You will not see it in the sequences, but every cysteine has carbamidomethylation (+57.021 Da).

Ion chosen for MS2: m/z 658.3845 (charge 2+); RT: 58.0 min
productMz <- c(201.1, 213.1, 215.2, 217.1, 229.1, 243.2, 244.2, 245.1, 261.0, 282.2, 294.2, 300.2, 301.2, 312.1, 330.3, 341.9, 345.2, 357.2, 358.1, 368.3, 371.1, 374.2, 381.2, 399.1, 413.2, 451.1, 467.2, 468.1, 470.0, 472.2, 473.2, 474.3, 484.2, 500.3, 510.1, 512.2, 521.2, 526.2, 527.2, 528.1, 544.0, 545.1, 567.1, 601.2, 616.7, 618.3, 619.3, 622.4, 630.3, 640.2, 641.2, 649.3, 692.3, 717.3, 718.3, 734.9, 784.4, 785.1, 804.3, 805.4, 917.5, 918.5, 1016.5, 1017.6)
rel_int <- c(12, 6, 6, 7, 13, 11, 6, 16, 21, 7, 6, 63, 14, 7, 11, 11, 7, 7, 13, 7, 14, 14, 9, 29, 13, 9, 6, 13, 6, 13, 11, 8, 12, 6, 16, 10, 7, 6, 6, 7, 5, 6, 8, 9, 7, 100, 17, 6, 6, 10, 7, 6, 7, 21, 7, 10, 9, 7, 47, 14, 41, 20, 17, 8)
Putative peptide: GLEVLSVPFLNK
Assignment confidence: very strong
Mass error: -0.2 ppm
Share of listed intensity explained: 58%
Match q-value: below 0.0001
Organism: Bacillus subtilis
Order not fixed by the main ion series: G1-E3, N11-K12
Annotation: y2 = 261.0, y3 = 374.2, y4 = 521.2, y5 = 618.3, y6 = 717.3, y7 = 804.3, y8 = 917.5, y9 = 1016.5, b3 = 300.2, b4 = 399.1, b5 = 512.2, y3-NH3 = 357.2, y5-NH3 = 601.2, b3-H2O = 282.2, b4-H2O = 381.2, a4 = 371.1, a5 = 484.2, p-H2O++ = 649.3, y5 iso1 = 619.3, y6 iso1 = 718.3, y7 iso1 = 805.4, y8 iso1 = 918.5, y9 iso1 = 1017.6

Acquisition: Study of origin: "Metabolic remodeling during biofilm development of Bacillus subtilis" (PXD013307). The material is from Bacillus subtilis subsp. subtilis NCIB 3610 = ATCC 6051 = DSM 10. The sample: strain: NCIB 3610; material: pellicle biofilm cells; time: 32 h. Enzyme: trypsin. Fragmentation: HCD. Low-resolution MS/MS; allow 0.5 m/z on fragment masses.